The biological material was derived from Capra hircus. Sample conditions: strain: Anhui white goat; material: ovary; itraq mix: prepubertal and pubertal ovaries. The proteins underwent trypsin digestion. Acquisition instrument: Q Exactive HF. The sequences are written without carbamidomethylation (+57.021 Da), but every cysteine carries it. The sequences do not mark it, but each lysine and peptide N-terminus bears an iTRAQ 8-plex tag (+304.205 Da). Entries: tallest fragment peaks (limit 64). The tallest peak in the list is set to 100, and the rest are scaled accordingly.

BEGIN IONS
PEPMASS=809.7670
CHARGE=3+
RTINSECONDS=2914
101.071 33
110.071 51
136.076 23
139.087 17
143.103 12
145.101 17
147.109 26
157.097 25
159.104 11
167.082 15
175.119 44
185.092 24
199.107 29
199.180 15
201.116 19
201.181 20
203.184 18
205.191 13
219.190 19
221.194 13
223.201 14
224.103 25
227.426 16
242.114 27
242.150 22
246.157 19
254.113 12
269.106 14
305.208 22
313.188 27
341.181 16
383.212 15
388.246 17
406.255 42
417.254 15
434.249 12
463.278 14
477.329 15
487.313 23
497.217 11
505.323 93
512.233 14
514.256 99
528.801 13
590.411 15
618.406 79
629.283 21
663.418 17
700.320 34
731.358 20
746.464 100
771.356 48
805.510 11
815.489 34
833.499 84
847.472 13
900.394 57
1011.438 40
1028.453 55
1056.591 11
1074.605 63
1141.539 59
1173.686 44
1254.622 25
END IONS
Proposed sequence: TVIQSPSGVILQEAADMHAR
Probability correct: 0.99
Next best: nothing close
Modified residues: only the fixed ones
Elemental formula: C97[13C]7H175N30[15N]O33S
Calculated monoisotopic mass: 2426.2894 Da
Share of listed intensity explained: 74%
Bonds covered: 17 of 19
Neutral mass: 2426.279 Da
Order not shown by the fragments: P6-G8
Ion assignments:
Q immonium 101.07
H immonium 110.07
int(GV) 157.10
int(SP-H2O) 167.08
y1 175.12
int(SP) 185.09
int(PSG-H2O) 224.10
int(PSG) 242.11
int(IQ) 242.15
y2 246.16
int(MH) 269.11
int(PSGV) 341.18
y3 383.21
b1 406.26
a2 477.33
b2-H2O 487.31
b2 505.32
y4 514.26
a3 590.41
b3 618.41
y5 629.28
y6 700.32
b4 746.46
y7 771.36
a5 805.51
b5-H2O 815.49
b5 833.50
y8 900.39
y9-NH3 1011.44
y9 1028.45
b8-H2O 1056.59
b8 1074.61
y10 1141.54
b9 1173.69
y11 1254.62